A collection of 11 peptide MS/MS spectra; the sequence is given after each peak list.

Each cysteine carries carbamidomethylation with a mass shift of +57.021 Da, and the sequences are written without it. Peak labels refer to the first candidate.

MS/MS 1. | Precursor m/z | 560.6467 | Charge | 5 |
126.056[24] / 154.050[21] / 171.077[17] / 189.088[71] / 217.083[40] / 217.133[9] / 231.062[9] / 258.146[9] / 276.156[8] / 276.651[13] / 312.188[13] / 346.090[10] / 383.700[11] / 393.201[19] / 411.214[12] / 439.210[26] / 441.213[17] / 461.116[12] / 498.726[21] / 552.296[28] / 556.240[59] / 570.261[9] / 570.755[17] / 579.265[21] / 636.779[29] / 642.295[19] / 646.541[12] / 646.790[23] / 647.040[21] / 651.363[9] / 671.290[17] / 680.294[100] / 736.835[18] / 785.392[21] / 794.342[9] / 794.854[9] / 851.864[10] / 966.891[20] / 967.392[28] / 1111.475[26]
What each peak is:
276.156,y2
785.392,y6
393.201,y6 2+
579.265,y9 2+
636.779,y10 2+
680.294,y11 2+
736.835,y12 2+
794.342,y13 2+
851.864,y14 2+
966.891,y16 2+
217.083,b2
258.146,y2-H2O
570.261,y9-H2O 2+
570.755,y9-NH3 2+
671.290,y11-H2O 2+
189.088,a2
231.062,internal-DD
346.090,internal-DDD
439.210,internal-PFGH
461.116,internal-DDDD
552.296,internal-PFGHL
651.363,internal-PFGHLV
967.392,y16 2+ isotope
Ranking: {"SEPFGHLVDDDDISDQEDHRSEEK": "very likely, 90%"}
Chemical formula: C115H171N33O49 | Source protein: EARP and GARP complex-interacting protein 1 (EIPR1, Q53HC9) | Residues: 307-330 | Observed mass: 2798.197 Da

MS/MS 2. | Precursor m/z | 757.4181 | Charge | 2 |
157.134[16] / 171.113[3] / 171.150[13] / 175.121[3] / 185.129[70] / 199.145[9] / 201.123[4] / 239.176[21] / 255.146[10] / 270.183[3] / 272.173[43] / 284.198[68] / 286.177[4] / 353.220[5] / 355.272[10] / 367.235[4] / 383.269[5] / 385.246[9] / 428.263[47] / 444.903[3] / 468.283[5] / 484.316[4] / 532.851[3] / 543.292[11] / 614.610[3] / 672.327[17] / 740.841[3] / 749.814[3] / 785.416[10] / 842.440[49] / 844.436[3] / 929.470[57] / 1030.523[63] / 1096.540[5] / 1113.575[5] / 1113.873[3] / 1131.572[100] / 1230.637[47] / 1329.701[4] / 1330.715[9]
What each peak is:
175.121,y1
272.173,y2
428.263,y4
543.292,y5
672.327,y6
785.416,y7
842.440,y8
929.470,y9
1030.523,y10
1131.572,y11
1230.637,y12
1329.701,y13
185.129,b2
284.198,b3
383.269,b4
484.316,b5
255.146,y2-NH3
1113.575,y11-H2O
157.134,a2
355.272,a4
171.113,internal-AV
171.150,internal-VV-CO
199.145,internal-VV
201.123,internal-VT
270.183,internal-AVV
Ranking: {"LAVVTTSGLEDGVPR": "near certain, 99%"}
Chemical formula: C65H112N18O23 | Source protein: Intraflagellar transport protein 57 homolog (IFT57, Q9NWB7) | Residues: 5-19 | Observed mass: 1512.822 Da

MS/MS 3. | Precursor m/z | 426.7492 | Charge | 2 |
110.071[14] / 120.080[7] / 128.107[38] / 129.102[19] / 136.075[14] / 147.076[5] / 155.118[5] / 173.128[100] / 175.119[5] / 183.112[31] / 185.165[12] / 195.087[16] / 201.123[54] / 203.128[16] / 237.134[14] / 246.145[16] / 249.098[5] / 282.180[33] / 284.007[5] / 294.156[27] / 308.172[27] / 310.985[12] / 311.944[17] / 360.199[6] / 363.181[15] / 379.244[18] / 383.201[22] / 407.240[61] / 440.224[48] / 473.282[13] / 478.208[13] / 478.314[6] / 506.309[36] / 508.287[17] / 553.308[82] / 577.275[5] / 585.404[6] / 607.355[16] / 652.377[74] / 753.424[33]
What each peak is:
147.076,y1
246.145,y2
383.201,y3
440.224,y4
553.308,y5
652.377,y6
753.424,y7
201.123,b2
607.355,b6
183.112,b2-H2O
282.180,b3-H2O
173.128,a2
195.087,internal-GH
237.134,internal-HV
294.156,internal-GHV
308.172,internal-LGH
407.240,internal-VLGH
110.071,imm(H)
Ranking: {"VTVLGHVQ": "near certain, 99%"}
Chemical formula: C38H65N11O11 | Observed mass: 851.484 Da

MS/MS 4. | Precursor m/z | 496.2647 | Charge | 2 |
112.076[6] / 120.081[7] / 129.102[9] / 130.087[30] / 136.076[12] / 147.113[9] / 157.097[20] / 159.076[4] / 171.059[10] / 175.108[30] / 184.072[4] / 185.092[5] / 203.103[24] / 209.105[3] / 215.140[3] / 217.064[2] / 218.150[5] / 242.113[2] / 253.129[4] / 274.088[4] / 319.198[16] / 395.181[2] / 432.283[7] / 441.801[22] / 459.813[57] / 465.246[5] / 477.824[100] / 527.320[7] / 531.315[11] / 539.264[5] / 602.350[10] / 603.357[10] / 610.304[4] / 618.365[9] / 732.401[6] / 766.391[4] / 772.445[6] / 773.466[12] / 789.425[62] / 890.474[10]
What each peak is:
147.113,y1
218.150,y2
319.198,y3
432.283,y4
618.365,y5
732.401,y6
789.425,y7
890.474,y8
203.103,b2
129.102,y1-H2O
130.087,y1-NH3
185.092,b2-H2O
242.113,b3-H2O
175.108,a2
Ranking: {"TTGNWLTAK": "near certain, 99%"}
Chemical formula: C44H70N12O14 | Source protein: Homeobox protein Hox-C10 (HOXC10, Q9NYD6) | Residues: 258-266 | Observed mass: 990.515 Da

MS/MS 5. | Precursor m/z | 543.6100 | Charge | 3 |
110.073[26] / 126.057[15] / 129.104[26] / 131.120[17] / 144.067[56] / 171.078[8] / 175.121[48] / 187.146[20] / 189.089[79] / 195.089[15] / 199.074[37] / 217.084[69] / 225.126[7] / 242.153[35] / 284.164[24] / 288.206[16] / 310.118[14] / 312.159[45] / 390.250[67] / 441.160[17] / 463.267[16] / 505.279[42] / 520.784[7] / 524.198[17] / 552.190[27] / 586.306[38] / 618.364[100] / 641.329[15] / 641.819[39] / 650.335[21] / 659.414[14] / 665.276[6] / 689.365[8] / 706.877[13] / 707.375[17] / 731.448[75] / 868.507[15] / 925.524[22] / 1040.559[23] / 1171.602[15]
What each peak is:
175.121,y1
390.250,y3
505.279,y4
618.364,y5
731.448,y6
868.507,y7
925.524,y8
463.267,y8 2+
1040.559,y9
520.784,y9 2+
1171.602,y10
586.306,y10 2+
650.335,y11 2+
706.877,y12 2+
217.084,b2
641.329,y11-H2O 2+
641.819,y11-NH3 2+
199.074,b2-H2O
312.159,b3-H2O
189.089,a2
195.089,internal-GH
242.153,internal-LQ
310.118,internal-DGH
441.160,internal-MDGH
110.073,imm(H)
707.375,y12 2+ isotope
Ranking: {"DTLQMDGHILDSKR": "near certain, 99%"}
Chemical formula: C67H113N21O24S | Source protein: Leucine carboxyl methyltransferase 1 (LCMT1, Q9UIC8) | Residues: 151-164 | Observed mass: 1627.808 Da

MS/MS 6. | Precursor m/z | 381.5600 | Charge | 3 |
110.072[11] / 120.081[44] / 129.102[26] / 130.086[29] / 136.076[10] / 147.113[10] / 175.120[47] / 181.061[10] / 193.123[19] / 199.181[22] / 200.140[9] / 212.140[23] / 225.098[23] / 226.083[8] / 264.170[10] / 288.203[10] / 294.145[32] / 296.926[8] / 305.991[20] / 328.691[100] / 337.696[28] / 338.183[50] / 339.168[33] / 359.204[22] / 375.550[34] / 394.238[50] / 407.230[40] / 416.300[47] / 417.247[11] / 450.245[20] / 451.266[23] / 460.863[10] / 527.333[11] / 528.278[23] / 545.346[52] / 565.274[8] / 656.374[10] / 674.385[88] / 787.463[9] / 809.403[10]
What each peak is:
147.113,y1
416.300,y3
545.346,y4
674.385,y5
337.696,y5 2+
787.463,y6
394.238,y6 2+
129.102,y1-H2O
130.086,y1-NH3
200.140,y3-NH3 2+
527.333,y4-H2O
264.170,y4-H2O 2+
656.374,y5-H2O
328.691,y5-H2O 2+
225.098,b2-H2O
226.083,b2-NH3
338.183,b3-H2O
339.168,b3-NH3
451.266,b4-H2O
375.550,prec-H2O 3+
528.278,internal-EELR
Ranking: {"QNLIEELRK": "very likely, 85%"}
Chemical formula: C49H87N15O16 | Observed mass: 1141.658 Da

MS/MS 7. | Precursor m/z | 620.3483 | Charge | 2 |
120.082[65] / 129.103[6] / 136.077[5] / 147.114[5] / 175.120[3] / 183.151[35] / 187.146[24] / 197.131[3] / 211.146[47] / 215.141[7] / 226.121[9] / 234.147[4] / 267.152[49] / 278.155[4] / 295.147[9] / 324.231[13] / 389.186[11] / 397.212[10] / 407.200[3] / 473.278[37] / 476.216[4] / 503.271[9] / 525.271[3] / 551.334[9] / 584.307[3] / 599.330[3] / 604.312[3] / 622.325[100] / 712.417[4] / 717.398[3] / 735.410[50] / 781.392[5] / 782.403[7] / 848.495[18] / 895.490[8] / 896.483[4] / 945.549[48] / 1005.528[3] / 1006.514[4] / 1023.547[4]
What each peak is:
147.114,y1
234.147,y2
397.212,y3
525.271,y4
622.325,y5
735.410,y6
848.495,y7
945.549,y8
473.278,y8 2+
295.147,b2
129.103,y1-H2O
604.312,y5-H2O
717.398,y6-H2O
267.152,a2
183.151,internal-PL-CO
211.146,internal-PL
226.121,internal-PQ
324.231,internal-PLL
389.186,internal-PQY
476.216,internal-PQYS
120.082,imm(F)
136.077,imm(Y)
Ranking: {"FFPLLPQYSK": "near certain, 99%"}
Chemical formula: C63H90N12O14 | Source protein: Transforming growth factor beta activator LRRC33 (NRROS, Q86YC3) | Residues: 264-273 | Observed mass: 1238.682 Da

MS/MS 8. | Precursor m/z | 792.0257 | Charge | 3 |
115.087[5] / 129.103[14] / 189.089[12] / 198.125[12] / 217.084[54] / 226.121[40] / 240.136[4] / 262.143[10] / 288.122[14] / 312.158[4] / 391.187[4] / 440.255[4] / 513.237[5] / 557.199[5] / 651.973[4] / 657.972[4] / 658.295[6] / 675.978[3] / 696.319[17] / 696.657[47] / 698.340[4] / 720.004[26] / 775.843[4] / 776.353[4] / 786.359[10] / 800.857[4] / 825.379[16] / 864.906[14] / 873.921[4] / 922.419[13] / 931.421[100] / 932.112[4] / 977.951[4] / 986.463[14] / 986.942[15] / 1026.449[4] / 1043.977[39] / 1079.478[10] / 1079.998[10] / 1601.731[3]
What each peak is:
262.143,y2
391.187,y3
775.843,y12 2+
825.379,y13 2+
931.421,y15 2+
1043.977,y17 2+
696.319,y17 3+
720.004,y18 3+
217.084,b2
288.122,b3
513.237,b5
922.419,y15-H2O 2+
986.942,y16-NH3 2+
189.089,a2
786.359,prec-NH3 3+
198.125,internal-PQ-CO
226.121,internal-PQ
312.158,internal-PDV
440.255,internal-PDVK
698.340,internal-PDVKEE
Ranking: {"TDAPQPDVKEEEEEKEEEKD": "very likely, 90%"}
Chemical formula: C97H152N24O45 | Source protein: Calnexin (CANX, P27824) | Residues: 517-536 | Observed mass: 2373.055 Da

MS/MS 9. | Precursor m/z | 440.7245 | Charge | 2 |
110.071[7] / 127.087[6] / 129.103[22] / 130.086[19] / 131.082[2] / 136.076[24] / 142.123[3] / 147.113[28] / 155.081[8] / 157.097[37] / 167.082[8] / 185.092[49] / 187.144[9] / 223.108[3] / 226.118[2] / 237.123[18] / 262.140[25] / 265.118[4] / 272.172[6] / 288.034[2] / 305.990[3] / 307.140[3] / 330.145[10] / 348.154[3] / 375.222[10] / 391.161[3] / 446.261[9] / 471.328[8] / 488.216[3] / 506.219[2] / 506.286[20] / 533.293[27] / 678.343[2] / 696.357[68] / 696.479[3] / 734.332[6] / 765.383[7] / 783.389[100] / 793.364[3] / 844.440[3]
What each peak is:
147.113,y1
262.140,y2
375.222,y3
446.261,y4
533.293,y5
696.357,y6
783.389,y7
185.092,b2
348.154,b3
506.219,b5
734.332,b7
129.103,y1-H2O
130.086,y1-NH3
678.343,y6-H2O
765.383,y7-H2O
167.082,b2-H2O
330.145,b3-H2O
488.216,b5-H2O
157.097,a2
136.076,imm(Y)
Ranking: {"PSYSALDK": "near certain, 99%"}
Chemical formula: C39H61N9O14 | Source protein: Homeobox protein Hox-C10 (HOXC10, Q9NYD6) | Residues: 153-160 | Observed mass: 879.434 Da

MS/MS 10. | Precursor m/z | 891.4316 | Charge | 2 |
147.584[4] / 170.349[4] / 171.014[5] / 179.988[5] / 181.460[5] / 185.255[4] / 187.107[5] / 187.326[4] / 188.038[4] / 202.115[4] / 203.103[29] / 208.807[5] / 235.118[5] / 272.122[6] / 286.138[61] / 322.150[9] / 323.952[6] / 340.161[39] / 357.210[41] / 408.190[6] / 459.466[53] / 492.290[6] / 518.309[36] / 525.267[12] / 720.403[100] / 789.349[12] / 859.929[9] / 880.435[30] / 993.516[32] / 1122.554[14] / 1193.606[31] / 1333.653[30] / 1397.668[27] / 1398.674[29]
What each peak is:
203.103,y2
340.161,y3
720.403,y7
880.435,y8
993.516,y9
1122.554,y10
1193.606,y11
1397.668,y13
286.138,b3
789.349,b8
322.150,y3-H2O
1333.653,y13-CH4SO
525.267,b6-CH4SO
235.118,internal-HP
272.122,internal-GDV
518.309,internal-PGLLH
1398.674,y13 isotope
Ranking: {"LGDVGM[Oxidation]AELCPGLLHPS": "near certain, 99%"}
Chemical formula: C76H124N20O25S2 | Source protein: Ribonuclease inhibitor (RNH1, P13489) | Residues: 239-255 | Observed mass: 1780.849 Da

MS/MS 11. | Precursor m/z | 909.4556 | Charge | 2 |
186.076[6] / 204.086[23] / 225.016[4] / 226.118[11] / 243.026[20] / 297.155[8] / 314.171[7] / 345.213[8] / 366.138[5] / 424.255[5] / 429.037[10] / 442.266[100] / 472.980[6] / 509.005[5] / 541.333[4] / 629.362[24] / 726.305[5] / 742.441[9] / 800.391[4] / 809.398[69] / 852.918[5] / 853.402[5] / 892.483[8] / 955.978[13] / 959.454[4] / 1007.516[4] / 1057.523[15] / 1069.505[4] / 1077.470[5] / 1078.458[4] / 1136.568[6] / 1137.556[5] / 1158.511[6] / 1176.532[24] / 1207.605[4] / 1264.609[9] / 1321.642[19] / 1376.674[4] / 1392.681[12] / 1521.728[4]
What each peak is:
345.213,y3
442.266,y4
541.333,y5
892.483,y8
1007.516,y9
1136.568,y10
1207.605,y11
1264.609,y12
1321.642,y13
1392.681,y14
809.398,y17 2+
852.918,y18 2+
1376.674,b15
424.255,y4-H2O
800.391,y17-H2O 2+
226.118,internal-PGA
297.155,internal-PGAA
Ranking: {"ISPGAAGGAEDGFFVPPTK": "near certain, 99%"}
Chemical formula: C83H124N20O26 | Source protein: Coatomer subunit alpha (COPA, P53621) | Residues: 894-912 | Observed mass: 1816.897 Da

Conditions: Material from Homo sapiens was analysed. Ions fragmented via HCD.